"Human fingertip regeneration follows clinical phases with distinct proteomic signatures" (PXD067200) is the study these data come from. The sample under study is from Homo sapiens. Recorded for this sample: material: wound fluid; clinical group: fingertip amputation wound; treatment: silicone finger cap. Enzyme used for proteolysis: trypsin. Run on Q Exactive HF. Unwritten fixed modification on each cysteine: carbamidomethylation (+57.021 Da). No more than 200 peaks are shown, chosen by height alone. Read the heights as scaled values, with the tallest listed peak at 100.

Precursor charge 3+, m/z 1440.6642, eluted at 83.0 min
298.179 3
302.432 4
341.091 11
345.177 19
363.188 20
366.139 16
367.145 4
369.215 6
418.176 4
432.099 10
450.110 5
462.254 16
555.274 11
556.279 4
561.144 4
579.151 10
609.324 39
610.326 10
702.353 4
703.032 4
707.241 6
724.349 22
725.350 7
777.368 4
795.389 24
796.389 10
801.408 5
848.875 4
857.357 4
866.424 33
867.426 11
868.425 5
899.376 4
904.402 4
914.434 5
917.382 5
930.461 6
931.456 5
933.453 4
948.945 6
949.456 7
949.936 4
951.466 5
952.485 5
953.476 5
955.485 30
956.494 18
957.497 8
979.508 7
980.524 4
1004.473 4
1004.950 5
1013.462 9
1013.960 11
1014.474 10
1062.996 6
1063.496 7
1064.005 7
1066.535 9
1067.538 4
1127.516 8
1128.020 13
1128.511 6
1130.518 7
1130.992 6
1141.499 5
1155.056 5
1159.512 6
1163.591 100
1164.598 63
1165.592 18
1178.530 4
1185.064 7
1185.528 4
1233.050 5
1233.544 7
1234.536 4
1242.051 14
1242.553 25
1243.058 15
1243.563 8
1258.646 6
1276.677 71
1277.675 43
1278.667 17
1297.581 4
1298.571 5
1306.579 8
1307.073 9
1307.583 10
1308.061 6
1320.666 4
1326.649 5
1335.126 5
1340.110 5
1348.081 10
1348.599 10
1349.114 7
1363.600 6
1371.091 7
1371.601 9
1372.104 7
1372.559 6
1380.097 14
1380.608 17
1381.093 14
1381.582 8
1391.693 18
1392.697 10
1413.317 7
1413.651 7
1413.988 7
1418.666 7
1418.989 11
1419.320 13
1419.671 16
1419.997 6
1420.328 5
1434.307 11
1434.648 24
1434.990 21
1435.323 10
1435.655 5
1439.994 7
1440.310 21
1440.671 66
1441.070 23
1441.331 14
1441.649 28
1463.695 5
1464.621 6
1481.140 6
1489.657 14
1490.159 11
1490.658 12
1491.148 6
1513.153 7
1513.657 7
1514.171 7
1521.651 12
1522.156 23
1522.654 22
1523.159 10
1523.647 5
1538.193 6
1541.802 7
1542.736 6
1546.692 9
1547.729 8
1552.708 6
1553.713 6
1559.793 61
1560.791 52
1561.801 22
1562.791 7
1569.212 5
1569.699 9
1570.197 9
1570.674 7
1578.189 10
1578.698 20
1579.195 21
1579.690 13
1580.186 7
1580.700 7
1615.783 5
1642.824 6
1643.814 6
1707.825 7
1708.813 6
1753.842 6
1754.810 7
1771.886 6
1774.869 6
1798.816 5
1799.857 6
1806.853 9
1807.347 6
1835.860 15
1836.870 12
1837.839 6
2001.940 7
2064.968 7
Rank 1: no confident match